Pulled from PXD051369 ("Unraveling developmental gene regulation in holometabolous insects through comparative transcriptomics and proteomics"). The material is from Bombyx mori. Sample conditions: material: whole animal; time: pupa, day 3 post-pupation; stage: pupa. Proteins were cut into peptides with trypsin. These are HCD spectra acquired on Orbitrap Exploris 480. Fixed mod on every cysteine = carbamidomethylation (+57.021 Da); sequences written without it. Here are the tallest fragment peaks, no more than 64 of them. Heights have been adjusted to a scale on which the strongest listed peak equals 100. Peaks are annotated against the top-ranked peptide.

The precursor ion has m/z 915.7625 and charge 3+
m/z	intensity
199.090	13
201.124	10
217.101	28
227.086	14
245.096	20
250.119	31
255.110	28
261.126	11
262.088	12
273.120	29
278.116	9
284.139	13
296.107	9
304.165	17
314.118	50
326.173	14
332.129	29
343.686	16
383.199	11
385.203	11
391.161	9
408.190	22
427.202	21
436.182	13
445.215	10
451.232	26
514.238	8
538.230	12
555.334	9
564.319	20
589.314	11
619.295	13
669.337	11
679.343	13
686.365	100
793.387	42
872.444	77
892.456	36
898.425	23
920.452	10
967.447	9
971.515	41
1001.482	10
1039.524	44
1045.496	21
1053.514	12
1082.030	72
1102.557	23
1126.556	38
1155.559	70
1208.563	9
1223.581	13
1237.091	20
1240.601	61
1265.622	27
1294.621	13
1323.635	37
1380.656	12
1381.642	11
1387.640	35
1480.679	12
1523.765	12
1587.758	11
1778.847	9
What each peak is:
* 304.17 = y2 +ER
* 589.31 = y4 +WV
* 686.37 = y5 +P
* 343.69 = y5++
* 872.44 = y6 +W
* 971.52 = y7 +V
* 1102.56 = y8 +M
* 1265.62 = y9 +Y
* 1380.66 = y10 +D
* 1778.85 = y14
* 1053.51 = y17++ +GNR
* 1082.03 = y18++ +G
* 1155.56 = y19++ +F
* 1237.09 = y20++ +Y
* 273.12 = b3 +GTN
* 436.18 = b4 +Y
* 967.45 = b9
* 1480.68 = b14
* 669.34 = y5-NH3
* 255.11 = b3-H2O
* 408.19 = a4
* 250.12 = internal-NY-CO
* 278.12 = internal-NY
* 284.14 = internal-WP
* 514.24 = internal-PGMLD
Ranking:
1) GTNYFGGNRPGMLDYMVWPWVER | confident
Modifications: none
Formula: C126H177N33O33S2
Error: +1.0 ppm
Cleavages seen: 13 of 22
From protein: Glutathione transferase o1 (732973, Q1HPV9)
Location: 157-179
Observed mass: 2744.266 Da